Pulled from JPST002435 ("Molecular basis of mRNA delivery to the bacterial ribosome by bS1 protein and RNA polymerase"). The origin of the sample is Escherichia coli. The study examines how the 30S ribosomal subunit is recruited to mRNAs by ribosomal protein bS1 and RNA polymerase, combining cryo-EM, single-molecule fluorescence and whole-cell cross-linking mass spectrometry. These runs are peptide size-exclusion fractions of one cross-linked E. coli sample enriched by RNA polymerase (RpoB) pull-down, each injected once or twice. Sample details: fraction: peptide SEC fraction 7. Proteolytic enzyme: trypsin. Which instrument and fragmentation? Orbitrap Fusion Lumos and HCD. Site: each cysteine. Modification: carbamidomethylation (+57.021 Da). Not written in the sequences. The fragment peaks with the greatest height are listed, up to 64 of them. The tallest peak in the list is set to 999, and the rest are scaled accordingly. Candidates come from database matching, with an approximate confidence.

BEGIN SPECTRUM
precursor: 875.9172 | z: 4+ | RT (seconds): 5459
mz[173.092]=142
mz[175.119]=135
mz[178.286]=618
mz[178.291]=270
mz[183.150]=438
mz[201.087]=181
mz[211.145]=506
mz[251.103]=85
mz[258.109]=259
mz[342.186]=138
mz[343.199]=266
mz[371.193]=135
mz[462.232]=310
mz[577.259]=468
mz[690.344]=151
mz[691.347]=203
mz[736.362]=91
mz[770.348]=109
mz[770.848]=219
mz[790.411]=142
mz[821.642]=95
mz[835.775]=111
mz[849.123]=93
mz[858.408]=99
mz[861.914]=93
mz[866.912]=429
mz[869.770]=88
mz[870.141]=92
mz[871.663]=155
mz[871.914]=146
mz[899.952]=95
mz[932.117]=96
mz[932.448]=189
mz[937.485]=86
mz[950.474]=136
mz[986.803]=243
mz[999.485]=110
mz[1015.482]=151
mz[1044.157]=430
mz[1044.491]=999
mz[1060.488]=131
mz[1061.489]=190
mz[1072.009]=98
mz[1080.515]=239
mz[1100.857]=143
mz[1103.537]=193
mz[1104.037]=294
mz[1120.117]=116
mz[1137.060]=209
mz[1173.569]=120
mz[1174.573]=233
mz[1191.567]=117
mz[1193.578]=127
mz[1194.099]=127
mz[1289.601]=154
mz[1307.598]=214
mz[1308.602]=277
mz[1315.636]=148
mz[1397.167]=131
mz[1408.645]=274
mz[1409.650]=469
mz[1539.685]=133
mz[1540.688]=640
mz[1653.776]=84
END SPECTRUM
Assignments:
* 999.485 = y10
* 899.952 = y16^2
* 950.474 = y17^2
* 1080.515 = y19^2
* 1137.060 = y20^2
* 1315.636 = y23^2
* 1397.167 = y24^2
* 1044.157 = y27^3
* 1100.857 = y29^3
* 201.087 = b2
* 258.109 = b3
* 371.193 = b4
* 1072.009 = y19-NH3^2
* 173.092 = a2
* 343.199 = a4
* 871.663 = prec-NH3^4
* 871.914 = prec-NH3^4+i
* 1044.491 = y27^3+i
Interpretation: AEGISSYYDELIEMTSYWHLLGEGTHTVNGK
Chance of being right: 90%
Mods: none
Formula: C156H230N38O52S
Theoretical neutral mass: 3499.6242 Da
Matched intensity: 29%
Cleavages seen: 10 of 30
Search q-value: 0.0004
Protein match: Ribonucleoside-diphosphate reductase 1 subunit beta (nrdB, P69925)
Taxon: Escherichia coli
Measured neutral mass: 3499.640 Da
Stretches of unproven order: A1-E2, S5-Y7, D9-L11, E13-M14, S16-L21, G22-K31